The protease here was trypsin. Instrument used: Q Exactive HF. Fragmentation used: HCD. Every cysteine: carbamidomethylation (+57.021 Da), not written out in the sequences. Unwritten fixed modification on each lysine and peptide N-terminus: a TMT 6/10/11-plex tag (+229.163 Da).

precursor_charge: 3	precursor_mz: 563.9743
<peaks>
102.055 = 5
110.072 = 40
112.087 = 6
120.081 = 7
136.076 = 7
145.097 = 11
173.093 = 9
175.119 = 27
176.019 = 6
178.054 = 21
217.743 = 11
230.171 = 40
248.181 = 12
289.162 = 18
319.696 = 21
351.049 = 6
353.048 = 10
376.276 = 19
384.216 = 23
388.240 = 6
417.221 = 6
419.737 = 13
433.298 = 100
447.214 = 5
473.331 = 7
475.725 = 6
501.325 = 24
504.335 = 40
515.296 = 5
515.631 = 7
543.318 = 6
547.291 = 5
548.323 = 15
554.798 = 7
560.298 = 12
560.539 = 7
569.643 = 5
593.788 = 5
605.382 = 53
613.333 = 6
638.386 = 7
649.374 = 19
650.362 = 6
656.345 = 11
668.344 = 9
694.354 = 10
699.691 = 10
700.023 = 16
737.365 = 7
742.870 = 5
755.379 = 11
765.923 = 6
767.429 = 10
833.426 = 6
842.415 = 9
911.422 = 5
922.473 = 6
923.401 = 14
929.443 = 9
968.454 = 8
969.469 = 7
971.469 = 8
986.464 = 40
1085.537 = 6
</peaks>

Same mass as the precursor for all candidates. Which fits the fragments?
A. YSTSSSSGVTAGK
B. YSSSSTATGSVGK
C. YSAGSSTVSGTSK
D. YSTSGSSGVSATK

A

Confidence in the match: firm
Assigned peaks:
* 136.076 = immonium Y
* 230.171 = intact tag
* 376.276 = y1
* 433.298 = y2
* 504.335 = y3
* 605.382 = y4
* 668.344 = b4
* 737.365 = b5-H2O
* 755.379 = b5
* 842.415 = b6
* 929.443 = b7
* 968.454 = b8-H2O
* 986.464 = b8
* 1085.537 = b9